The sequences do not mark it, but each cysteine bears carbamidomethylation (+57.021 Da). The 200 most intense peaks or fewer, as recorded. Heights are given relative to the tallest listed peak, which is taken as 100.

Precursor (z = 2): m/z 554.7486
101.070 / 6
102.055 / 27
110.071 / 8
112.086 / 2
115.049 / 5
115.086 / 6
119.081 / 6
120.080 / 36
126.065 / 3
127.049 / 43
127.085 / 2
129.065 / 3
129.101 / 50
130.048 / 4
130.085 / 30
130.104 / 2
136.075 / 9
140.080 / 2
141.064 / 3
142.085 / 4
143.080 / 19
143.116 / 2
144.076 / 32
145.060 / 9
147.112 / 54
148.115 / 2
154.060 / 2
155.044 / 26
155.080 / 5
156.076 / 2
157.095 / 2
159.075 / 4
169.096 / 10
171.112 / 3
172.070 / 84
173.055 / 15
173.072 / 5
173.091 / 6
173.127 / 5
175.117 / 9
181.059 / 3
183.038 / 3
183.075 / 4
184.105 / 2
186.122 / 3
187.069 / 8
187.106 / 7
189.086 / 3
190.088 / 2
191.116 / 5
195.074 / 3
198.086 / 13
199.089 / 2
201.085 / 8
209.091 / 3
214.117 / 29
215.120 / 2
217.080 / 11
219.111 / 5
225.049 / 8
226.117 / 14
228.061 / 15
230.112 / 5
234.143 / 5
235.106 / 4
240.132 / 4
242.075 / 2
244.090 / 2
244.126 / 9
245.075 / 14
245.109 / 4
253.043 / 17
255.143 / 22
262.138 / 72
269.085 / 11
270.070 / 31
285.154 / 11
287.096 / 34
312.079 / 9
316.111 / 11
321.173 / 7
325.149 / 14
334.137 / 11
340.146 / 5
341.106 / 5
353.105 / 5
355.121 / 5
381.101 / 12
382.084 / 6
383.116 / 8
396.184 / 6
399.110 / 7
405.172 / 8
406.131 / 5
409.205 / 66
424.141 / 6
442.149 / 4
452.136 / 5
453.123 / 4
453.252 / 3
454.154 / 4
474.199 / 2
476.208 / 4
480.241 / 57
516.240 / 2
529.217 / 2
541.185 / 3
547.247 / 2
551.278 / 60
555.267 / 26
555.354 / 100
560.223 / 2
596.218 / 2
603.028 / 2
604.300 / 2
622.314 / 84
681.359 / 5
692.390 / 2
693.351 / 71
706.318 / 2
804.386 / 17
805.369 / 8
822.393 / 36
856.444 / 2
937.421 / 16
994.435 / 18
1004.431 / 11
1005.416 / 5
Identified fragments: y6 = 622.314, b2 = 172.070, y2 = 262.138, y7 = 693.351, y3 = 409.205, y5 = 551.278, y4 = 480.241, y1 = 147.112, y1-H2O = 129.101, imm(F) = 120.080, y8 = 822.393, b3 = 287.096, a2 = 144.076, b3-NH3 = 270.070, y1-NH3 = 130.085, internal AAA = 214.117, imm(E) = 102.055, b2-NH3 = 155.044, internal AA = 143.080, y10 = 994.435, y8-H2O = 804.386, y9 = 937.421, internal GD = 173.055, internal DE = 245.075, internal DEA = 316.111, internal DE-CO = 217.080, internal AFD = 334.137, internal AAAA = 285.154, b3-H2O = 269.085, y2-H2O = 244.126, internal GD-CO = 145.060, internal EA = 201.085, internal AAFD = 405.172, y8-NH3 = 805.369, b4-NH3 = 399.110, internal AA-CO = 115.086, internal EA-CO = 173.091, internal AF-CO = 191.116, b2 13C = 173.072, internal AF = 219.111, y2-NH3 = 245.109, internal EA-H2O = 183.075, b6-NH3 = 541.185, y6-H2O = 604.300, b2-H2O = 154.060, y1 13C = 148.115, internal AAA 13C = 215.120, y1-H2O 13C = 130.104
Sequences that fit:
1) NGDEAAAAFDK - 99%
Formula: C46H69N13O19
Precursor error: -0.6 ppm
Intensity explained: 66%
Bonds covered: 10 of 10
Order not fixed by the main ion series: none

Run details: Digestion enzyme: trypsin. The data come from Q Exactive. Processing: isotope clusters collapsed and converted to charge 1; other peaks left as measured.